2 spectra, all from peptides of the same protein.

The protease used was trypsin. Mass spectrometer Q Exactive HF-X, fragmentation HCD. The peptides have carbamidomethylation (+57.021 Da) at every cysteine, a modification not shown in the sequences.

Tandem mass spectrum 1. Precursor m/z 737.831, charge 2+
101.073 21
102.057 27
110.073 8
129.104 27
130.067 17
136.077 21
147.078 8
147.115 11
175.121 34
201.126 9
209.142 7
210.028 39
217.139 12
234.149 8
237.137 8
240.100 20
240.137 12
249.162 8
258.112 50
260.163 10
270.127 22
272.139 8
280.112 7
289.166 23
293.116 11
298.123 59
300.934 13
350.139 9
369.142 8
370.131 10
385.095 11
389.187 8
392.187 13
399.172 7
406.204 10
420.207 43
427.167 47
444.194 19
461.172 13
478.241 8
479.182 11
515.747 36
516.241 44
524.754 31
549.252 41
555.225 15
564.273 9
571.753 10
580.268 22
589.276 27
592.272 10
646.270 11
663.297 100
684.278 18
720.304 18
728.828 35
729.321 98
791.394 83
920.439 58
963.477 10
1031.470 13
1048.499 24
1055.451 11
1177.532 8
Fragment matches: {"immonium Q": 101.073, "immonium E": 102.057, "y1": 175.121, "internal EQ-H2O": 240.100, "internal EQ": 258.112, "a2": 270.127, "y2-NH3": 272.139, "b2-H2O": 280.112, "y2": 289.166, "b2": 298.123, "a3": 399.172, "y3": 420.207, "b3": 427.167, "internal WEQ": 444.194, "y8-H2O^2": 515.747, "y8-NH3^2": 516.241, "y8^2": 524.754, "y4": 549.252, "b4": 555.225, "y9-H2O^2": 580.268, "y9^2": 589.276, "y5-NH3": 646.270, "y5": 663.297, "b5": 684.278, "p-H2O^2": 728.828, "p-NH3^2": 729.321, "y6": 791.394, "y7": 920.439, "y8-NH3": 1031.470, "y8": 1048.499, "b8": 1055.451, "y9": 1177.532}
Ranking: {"(-17.03)-QWEQEKNEMNR": "very strong, 99%"}

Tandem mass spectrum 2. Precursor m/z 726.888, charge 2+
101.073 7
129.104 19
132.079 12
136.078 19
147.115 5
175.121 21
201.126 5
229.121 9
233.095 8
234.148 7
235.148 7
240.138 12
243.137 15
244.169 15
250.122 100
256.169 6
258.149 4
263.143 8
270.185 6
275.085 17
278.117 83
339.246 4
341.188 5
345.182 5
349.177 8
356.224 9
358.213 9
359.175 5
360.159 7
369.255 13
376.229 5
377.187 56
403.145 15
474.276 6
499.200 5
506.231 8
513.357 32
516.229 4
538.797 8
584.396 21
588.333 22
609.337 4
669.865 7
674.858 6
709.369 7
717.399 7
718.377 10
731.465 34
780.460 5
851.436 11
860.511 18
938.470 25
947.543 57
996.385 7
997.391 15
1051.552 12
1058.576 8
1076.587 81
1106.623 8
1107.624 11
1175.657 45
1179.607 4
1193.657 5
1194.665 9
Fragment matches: {"immonium Y": 136.078, "y1": 175.121, "internal VE-CO": 201.126, "internal VE": 229.121, "internal YV-CO": 235.148, "a2": 250.122, "internal YV": 263.143, "b2": 278.117, "internal PLK": 339.246, "b3-H2O": 359.175, "b3-NH3": 360.159, "b3": 377.187, "y8^2": 474.276, "b4": 506.231, "y4": 513.357, "y9^2": 538.797, "y5": 584.396, "y10^2": 588.333, "y11^2": 669.865, "p-NH3^2": 718.377, "y6": 731.465, "y7": 860.511, "y8": 947.543, "y9-H2O": 1058.576, "y9": 1076.587, "y10": 1175.657}
Ranking: {"NYVESEFAPLKR": "very strong, 99%"}
Likely co-fragmented peptide: NCQLSGANFIDSK/2 at m/z 727.35, with y1 147.115, y2 234.148, b2 275.085, y3 349.177, b3 403.145, b4 516.229, y5 609.337, y8 851.436, y9 938.470, y10 1051.552

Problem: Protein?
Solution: Arginine deiminase family protein (RAK27_03465, A0AAW9K1S5, Carnobacterium maltaromaticum).

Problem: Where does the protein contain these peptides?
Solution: NYVESEFAPLKR (4-15), QWEQEKNEMNR (65-75).

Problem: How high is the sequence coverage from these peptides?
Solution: Coverage = 23/328 residues = 7%.